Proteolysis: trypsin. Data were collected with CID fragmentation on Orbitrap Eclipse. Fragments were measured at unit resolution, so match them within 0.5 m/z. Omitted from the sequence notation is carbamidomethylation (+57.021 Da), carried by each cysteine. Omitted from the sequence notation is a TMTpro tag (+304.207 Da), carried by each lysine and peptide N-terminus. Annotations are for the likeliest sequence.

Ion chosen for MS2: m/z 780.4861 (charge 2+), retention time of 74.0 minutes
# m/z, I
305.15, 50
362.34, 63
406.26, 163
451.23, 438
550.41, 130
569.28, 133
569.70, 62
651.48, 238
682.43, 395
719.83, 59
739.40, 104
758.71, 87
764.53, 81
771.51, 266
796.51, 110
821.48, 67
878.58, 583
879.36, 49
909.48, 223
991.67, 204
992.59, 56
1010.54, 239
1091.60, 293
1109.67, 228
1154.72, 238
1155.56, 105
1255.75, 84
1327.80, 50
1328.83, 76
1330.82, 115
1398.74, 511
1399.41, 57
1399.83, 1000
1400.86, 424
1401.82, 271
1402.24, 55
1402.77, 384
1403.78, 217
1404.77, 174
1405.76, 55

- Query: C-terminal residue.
  Lysine, written K.

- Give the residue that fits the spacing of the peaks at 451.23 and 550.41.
  A residue mass of 99.07, that of valine (V), matches the observed gap of 99.18.

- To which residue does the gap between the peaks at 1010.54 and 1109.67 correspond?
  Peak-to-peak difference 99.13; matches valine (V), residue mass 99.07.

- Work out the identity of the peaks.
  451.23 -> y1 +K; 550.41 -> y2 +V; 651.48 -> y3 +T; 764.53 -> y4 +L; 821.48 -> y5 +G; 878.58 -> y6 +G; 991.67 -> y7 +L; 1154.72 -> y8 +Y; 406.26 -> b1 +T; 569.28 -> b2 +Y; 682.43 -> b3 +L; 739.40 -> b4 +G; 796.51 -> b5 +G; 909.48 -> b6 +L; 1010.54 -> b7 +T; 1109.67 -> b8 +V; 1091.60 -> b8-H2O; 771.51 -> prec-H2O^2; 1155.56 -> y8+i

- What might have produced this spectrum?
  TYLGGLTVK
Chance of being right: 0.99
Lower-ranked matches: none

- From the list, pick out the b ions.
  b1, b2, b3, b4, b5, b6, b7 and b8.

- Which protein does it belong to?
  Putative secreted protein (KY5_2415, A0A291Q7G2), residues 46 to 54.

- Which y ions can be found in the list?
  y1, y2, y3, y4, y5, y6, y7 and y8.

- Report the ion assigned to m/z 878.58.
  That peak, m/z 878.58, is y6: the last 6 residues (GGLTVK), charge 1+.